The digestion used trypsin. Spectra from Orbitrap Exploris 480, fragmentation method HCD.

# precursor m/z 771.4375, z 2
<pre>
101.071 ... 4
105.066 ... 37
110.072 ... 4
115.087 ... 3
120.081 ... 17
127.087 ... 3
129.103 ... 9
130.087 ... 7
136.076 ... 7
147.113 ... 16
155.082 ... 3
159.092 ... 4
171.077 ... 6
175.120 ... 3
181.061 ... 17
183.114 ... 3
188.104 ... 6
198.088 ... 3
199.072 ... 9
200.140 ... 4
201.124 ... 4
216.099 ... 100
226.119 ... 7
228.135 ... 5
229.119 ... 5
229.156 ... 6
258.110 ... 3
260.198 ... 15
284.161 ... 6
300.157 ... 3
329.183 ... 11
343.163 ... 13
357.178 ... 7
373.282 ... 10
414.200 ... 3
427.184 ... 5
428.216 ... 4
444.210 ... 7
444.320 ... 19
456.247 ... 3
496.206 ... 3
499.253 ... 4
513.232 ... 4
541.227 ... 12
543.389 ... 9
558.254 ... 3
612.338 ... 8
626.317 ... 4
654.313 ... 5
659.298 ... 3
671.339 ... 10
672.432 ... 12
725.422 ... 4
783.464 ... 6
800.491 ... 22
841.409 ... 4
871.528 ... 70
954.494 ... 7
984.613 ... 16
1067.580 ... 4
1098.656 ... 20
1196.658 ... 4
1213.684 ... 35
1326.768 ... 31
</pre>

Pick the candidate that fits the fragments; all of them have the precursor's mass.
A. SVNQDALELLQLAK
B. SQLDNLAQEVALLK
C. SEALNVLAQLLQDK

B: SQLDNLAQEVALLK.

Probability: 0.99
Explained peaks: 216.099 -> b2 | 871.528 -> y8 | 1213.684 -> y11 | 1326.768 -> y12 | 800.491 -> y7 | 1098.656 -> y10 | 444.320 -> y4 | 984.613 -> y9 | 147.113 -> y1 | 260.198 -> y2 | 343.163 -> int. LDN | 541.227 -> b5-NH3 | 672.432 -> y6 | 329.183 -> b3 | 671.339 -> b6 | 373.282 -> y3 | 543.389 -> y5 | 199.072 -> b2-NH3 | 129.103 -> y1-H2O | 357.178 -> int. QLD | 130.087 -> y1-NH3 | 444.210 -> b4 | 188.104 -> a2 | 783.464 -> y7-NH3 | 427.184 -> b4-NH3 | 229.119 -> int. LD | 654.313 -> b6-NH3 | 228.135 -> int. NL | 428.216 -> int. AQEV | 101.071 -> Q immonium | 1196.658 -> y11-NH3 | 201.124 -> int. LD-CO | 200.140 -> int. NL-CO | 558.254 -> b5 | 300.157 -> int. EVA | 456.247 -> int. LDNL | 198.088 -> b2-H2O | 258.110 -> int. QE | 414.200 -> int. DNLA